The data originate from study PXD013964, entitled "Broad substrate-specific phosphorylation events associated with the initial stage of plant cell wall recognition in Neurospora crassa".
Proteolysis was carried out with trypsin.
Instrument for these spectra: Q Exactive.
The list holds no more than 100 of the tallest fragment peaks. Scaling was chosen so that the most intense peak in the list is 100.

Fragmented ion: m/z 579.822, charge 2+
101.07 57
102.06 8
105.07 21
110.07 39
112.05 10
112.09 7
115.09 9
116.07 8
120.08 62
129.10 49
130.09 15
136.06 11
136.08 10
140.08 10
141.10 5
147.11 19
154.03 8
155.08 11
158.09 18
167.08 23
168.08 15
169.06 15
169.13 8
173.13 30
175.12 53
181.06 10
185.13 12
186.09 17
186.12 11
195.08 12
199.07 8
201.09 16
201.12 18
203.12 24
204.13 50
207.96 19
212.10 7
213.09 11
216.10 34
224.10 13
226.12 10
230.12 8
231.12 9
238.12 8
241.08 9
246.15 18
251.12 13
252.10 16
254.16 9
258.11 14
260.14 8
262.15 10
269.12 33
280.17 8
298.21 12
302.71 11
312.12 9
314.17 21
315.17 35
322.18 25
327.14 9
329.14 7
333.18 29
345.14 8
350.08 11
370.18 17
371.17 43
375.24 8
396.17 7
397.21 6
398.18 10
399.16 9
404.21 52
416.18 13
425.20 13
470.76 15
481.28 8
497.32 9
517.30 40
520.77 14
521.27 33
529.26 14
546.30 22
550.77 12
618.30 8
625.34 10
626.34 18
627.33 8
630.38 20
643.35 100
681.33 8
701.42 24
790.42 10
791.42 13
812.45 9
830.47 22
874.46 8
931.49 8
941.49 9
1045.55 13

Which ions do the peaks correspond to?
Imm-Q 101.07
Imm-E 102.06
y1-H2O 129.10
y1-NH3 130.09
y1 147.11
a2 173.13
y2-H2O 186.12
b2 201.12
y2 204.13
AEG internal 258.11
ALL internal 298.21
EAL internal 314.17
y3-H2O 315.17
QEA internal 329.14
y3 333.18
SQE internal 345.14
y4 404.21
y9-H2O 2+ 470.76
y5 517.30
b5 529.26
y6 630.38
y7 701.42
y8-H2O 812.45
y8 830.47
y9-NH3 941.49
y10 1045.55

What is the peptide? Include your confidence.
ISQEALLAEGK (very strong, 99%)